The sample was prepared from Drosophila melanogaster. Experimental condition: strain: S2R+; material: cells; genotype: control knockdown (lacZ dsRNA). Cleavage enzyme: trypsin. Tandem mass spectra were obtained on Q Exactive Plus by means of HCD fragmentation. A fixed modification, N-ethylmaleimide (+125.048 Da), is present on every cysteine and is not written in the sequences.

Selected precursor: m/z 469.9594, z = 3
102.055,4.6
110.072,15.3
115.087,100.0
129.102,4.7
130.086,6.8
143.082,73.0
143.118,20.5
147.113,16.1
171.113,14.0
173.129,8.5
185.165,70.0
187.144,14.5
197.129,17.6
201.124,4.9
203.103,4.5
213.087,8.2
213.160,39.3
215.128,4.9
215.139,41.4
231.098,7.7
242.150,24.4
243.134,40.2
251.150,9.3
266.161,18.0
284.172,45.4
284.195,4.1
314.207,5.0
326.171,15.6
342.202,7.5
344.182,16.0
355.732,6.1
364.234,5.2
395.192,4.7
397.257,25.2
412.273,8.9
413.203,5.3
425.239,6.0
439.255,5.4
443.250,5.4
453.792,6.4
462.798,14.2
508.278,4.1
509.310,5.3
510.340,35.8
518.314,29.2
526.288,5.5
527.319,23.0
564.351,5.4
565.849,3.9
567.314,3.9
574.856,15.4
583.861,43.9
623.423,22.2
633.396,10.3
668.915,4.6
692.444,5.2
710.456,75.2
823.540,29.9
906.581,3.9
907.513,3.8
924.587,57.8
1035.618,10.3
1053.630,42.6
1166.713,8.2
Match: AAVLETLSILLHK (secure, 99%)
Mods: none
Formula: C65H114N16O18
Theoretical neutral mass: 1406.8497 Da
Error: +4.7 ppm
Share of listed intensity explained: 95%
Source protein: Lethal (3) 80Fj, isoform A (l(3)80Fj, Q7PLL6)
Species: Drosophila melanogaster
Precursor neutral mass: 1406.856 Da
Stretches of unproven order: none
Peaks accounted for: 147.113 y1 | 284.172 y2 | 397.257 y3 | 510.340 y4 | 623.423 y5 | 710.456 y6 | 355.732 y6++ | 823.540 y7 | 412.273 y7++ | 924.587 y8 | 462.798 y8++ | 1053.630 y9 | 527.319 y9++ | 1166.713 y10 | 583.861 y10++ | 633.396 y11++ | 668.915 y12++ | 143.082 b2 | 242.150 b3 | 129.102 y1-H2O | 130.086 y1-NH3 | 266.161 y2-H2O | 692.444 y6-H2O | 906.581 y8-H2O | 453.792 y8-H2O++ | 1035.618 y9-H2O | 518.314 y9-H2O++ | 574.856 y10-H2O++ | 567.314 b6-H2O | 115.087 a2 | 143.118 internal AV-CO | 171.113 internal AV | 173.129 internal LS-CO | 185.165 internal VL-CO | 187.144 internal TL-CO | 197.129 internal TL-H2O | 201.124 internal LS | 203.103 internal ET-CO | 213.087 internal ET-H2O | 213.160 internal VL | 215.139 internal TL | 231.098 internal ET | 243.134 internal LE | 251.150 internal LH | 284.195 internal AVL | 314.207 internal LSI | 326.171 internal LET-H2O | 342.202 internal VLE | 344.182 internal LET | 364.234 internal LLH | 443.250 internal VLET | 102.055 immonium E | 110.072 immonium H